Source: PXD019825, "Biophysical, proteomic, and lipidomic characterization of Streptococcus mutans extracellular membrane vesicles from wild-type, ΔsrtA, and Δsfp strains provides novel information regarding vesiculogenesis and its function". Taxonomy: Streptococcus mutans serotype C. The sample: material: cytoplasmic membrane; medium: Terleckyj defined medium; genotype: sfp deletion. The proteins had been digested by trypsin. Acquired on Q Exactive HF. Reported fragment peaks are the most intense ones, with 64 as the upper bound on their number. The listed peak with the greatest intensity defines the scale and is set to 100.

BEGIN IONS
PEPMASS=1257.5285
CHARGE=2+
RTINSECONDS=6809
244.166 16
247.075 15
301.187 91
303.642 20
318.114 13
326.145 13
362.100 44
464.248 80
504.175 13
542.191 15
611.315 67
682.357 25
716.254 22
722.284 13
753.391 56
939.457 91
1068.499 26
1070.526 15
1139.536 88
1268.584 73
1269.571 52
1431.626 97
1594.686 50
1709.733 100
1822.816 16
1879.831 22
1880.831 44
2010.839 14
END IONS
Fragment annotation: 244.166 is y2; 247.075 is int MD; 301.187 is y3; 318.114 is int AMD; 362.100 is int MDD; 464.248 is y4; 504.175 is b5; 611.315 is y5; 682.357 is y6; 753.391 is y7; 939.457 is y9; 1068.499 is y10; 1139.536 is y11; 1268.584 is y12; 1431.626 is y13; 1594.686 is y14; 1709.733 is y15; 1822.816 is y16; 1879.831 is y17; 1880.831 is y17 isotope
First choice: AAMDDMGLDYYEAEGEAAFYGPK [0.99]
Mods: none
Share of listed intensity explained: 86%
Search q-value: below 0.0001
Organism: Streptococcus mutans